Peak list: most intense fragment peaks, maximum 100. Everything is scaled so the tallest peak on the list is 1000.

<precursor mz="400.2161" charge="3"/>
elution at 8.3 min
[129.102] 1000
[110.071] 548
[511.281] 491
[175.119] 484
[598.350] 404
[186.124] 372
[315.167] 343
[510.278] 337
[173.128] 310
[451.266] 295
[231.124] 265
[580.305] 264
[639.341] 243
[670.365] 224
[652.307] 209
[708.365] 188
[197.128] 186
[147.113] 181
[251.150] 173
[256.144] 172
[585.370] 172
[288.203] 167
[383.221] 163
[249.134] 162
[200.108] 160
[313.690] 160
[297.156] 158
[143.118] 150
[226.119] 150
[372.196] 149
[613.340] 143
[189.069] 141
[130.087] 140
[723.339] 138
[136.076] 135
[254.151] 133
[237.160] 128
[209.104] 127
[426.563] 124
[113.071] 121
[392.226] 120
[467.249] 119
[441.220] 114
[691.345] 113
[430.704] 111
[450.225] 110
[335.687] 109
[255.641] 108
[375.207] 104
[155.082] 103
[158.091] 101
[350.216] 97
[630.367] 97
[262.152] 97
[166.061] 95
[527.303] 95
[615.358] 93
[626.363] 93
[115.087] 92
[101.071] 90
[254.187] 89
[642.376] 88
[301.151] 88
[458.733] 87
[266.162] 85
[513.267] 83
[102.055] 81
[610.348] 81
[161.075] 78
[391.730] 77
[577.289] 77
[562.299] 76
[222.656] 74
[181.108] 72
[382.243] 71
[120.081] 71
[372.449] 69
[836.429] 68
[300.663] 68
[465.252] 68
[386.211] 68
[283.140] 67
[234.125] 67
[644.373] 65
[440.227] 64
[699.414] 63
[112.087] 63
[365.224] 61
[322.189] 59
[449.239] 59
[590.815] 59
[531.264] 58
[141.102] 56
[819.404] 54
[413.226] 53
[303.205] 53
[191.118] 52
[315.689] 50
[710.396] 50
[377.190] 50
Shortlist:
* KHPQQEYIR (prob. 99%)
Mods: none; Chemical formula: C53H83N17O15; Calculated monoisotopic mass: 1197.6255 Da; Intensity explained: 22%; Bond coverage: 7 of 8; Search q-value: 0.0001; Species: Akkermansia muciniphila; Observed mass: 1197.626 Da; Order taken from the database: K1-H2
Assigned peaks: 175.119 [y1 +R]; 288.203 [y2 +I]; 451.266 [y3 +Y]; 580.305 [y4 +E]; 708.365 [y5 +Q]; 836.429 [y6 +Q]; 467.249 [y7++ +P]; 266.162 [b2 +KH]; 158.091 [y1-NH3]; 562.299 [y4-H2O]; 691.345 [y5-NH3]; 819.404 [y6-NH3]; 458.733 [y7-NH3++]; 249.134 [b2-NH3]; 101.071 [imm. Q]; 102.055 [imm. E]; 110.071 [imm. H]; 112.087 [imm. R-NH3]; 136.076 [imm. Y]

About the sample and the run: In terms of species, the sample is from Akkermansia muciniphila ATCC BAA-835. The sample: strain: MucT (ATCC BAA-835); material: cells; medium: basal medium; treatment: vehicle control; time: 12 h. Protein digestion was performed with trypsin. The instrument in this experiment was Orbitrap Exploris 480; ions were fragmented by HCD.